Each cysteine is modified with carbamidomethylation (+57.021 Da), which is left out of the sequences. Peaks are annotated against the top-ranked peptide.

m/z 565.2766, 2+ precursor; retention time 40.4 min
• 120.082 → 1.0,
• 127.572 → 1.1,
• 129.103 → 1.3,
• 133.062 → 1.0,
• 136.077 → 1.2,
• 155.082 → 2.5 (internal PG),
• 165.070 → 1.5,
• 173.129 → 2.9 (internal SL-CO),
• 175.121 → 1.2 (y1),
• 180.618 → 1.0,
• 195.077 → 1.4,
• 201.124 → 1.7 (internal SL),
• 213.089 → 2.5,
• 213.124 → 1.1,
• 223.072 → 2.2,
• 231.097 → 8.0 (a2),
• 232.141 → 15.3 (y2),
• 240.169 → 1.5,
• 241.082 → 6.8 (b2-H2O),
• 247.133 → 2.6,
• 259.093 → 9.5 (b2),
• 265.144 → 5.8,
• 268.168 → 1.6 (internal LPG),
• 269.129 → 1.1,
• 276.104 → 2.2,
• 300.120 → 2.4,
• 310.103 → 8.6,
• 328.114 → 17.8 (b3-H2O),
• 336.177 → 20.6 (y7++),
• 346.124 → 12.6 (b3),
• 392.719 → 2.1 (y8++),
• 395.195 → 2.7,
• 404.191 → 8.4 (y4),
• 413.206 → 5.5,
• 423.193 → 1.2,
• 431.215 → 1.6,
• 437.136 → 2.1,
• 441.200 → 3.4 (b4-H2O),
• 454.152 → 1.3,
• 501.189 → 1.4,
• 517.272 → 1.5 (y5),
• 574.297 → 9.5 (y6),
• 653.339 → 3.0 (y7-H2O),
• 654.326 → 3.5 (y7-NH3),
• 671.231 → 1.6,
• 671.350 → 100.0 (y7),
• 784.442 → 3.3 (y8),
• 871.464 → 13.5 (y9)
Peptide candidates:
1) EESLPGIGDGR - almost certain
Precursor mass error: -2.2 ppm
Bond coverage: 8 of 10
From protein: DNA, SC009 (AO090009000493, Q2UU21)
Protein positions: 266-276
Organism: Aspergillus oryzae

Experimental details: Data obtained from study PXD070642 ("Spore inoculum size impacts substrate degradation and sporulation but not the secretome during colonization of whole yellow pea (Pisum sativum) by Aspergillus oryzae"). The study's record names Lathyrus oleraceus and Aspergillus oryzae RIB40. Sample details: material: aqueous extract of colonized pea; time: 7 days; medium: whole yellow pea (solid-state fermentation). Digestion: trypsin. What were the spectra measured on? Orbitrap Exploris 480.